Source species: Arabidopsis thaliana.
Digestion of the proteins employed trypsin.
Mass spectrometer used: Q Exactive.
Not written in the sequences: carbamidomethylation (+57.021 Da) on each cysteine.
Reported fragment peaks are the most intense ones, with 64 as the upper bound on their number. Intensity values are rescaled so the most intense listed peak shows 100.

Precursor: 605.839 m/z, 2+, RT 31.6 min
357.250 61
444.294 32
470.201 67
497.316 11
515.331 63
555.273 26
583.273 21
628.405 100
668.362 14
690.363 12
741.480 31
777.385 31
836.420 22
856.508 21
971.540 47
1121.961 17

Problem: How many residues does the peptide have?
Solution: Length: 11 residues.

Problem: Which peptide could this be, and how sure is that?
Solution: [Gln->pyro-Glu]-QKDDILASPIK
P(correct): 99%

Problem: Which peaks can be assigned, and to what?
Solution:
357.250: y3
497.316: y5-H2O
555.273: a5
583.273: b5
628.405: y6
741.480: y7
836.420: b8-H2O
856.508: y8
971.540: y9